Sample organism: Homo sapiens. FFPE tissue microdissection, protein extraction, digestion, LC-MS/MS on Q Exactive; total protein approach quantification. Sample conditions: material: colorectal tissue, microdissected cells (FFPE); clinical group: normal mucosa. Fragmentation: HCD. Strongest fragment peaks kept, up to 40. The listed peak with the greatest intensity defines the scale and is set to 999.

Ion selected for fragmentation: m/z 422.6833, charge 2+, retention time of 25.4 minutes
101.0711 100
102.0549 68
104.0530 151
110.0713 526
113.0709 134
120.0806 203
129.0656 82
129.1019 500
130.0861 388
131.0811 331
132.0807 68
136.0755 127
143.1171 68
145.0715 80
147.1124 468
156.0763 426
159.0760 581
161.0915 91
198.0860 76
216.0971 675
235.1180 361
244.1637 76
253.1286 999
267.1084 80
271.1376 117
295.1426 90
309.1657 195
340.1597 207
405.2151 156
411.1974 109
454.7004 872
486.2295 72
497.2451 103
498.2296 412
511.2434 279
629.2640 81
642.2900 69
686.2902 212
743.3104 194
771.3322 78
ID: TGGMSASPH
Probability correct: 0.99
Elemental formula: C33H53N11O13S | Mass error: -2.9 ppm | Share of listed intensity explained: 54% | Measured neutral mass: 843.352 Da | Residues the ladder does not order: none
What each peak is:
* 104.0530 = immonium M
* 110.0713 = immonium H
* 131.0811 = a2
* 156.0763 = y1
* 159.0760 = b2
* 198.0860 = b3-H2O
* 216.0971 = b3
* 235.1180 = y2-H2O
* 253.1286 = y2
* 340.1597 = y3
* 411.1974 = y4
* 498.2296 = y5
* 629.2640 = y6
* 686.2902 = y7
* 743.3104 = y8